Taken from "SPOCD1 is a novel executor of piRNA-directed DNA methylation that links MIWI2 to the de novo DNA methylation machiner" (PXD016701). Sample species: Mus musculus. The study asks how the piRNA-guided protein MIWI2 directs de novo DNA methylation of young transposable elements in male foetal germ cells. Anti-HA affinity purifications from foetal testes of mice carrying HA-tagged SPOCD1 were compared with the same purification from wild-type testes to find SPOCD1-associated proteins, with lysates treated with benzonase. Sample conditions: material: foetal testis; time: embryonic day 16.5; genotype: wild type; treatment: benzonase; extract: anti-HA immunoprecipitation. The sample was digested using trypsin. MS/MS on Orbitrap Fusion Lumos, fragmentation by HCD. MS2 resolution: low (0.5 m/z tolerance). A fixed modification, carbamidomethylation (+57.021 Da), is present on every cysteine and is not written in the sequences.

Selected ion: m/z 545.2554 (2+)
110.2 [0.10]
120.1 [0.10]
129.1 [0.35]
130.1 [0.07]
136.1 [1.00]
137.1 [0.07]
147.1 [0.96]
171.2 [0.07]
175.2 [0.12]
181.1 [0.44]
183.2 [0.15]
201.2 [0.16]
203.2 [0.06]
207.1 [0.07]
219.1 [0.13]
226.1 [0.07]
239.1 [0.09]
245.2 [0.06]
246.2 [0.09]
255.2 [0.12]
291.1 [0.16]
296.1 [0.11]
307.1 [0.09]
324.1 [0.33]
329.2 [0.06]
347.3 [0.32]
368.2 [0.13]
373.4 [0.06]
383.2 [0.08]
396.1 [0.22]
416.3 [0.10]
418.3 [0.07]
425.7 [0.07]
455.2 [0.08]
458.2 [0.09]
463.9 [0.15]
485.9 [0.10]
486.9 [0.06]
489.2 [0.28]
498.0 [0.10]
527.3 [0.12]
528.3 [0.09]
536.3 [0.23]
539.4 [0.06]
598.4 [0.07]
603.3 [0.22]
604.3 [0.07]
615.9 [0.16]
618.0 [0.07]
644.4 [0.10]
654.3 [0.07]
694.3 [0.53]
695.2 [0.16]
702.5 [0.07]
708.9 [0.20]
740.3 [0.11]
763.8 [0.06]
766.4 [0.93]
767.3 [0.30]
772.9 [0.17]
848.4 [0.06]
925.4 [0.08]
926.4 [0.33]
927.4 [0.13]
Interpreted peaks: y1 +K = 147.1; y2 +V = 246.2; y3 +T = 347.3; y4 +A = 418.3; y5 +A = 489.2; y5^2+ = 245.2; y6 +N = 603.3; y7 +Y = 766.4; y8 +C = 926.4; y8^2+ = 463.9; b2 +YC = 324.1; y1-H2O = 129.1; y3-H2O = 329.2; b5-H2O = 654.3; b8-H2O = 925.4; a2 = 296.1; precursor-H2O^2+ = 536.3; y6 isotope = 604.3; y7 isotope = 767.3; y8 isotope = 927.4
Match: YCYNAATVK (99%)
Molecular formula: C48H72N12O15S | Calculated mass: 1088.4961 Da | Precursor mass error: +0.2 ppm | Explained intensity: 45% | Cleavages seen: 8 of 8 | Protein's organism: Mus musculus | Measured neutral mass: 1088.496 Da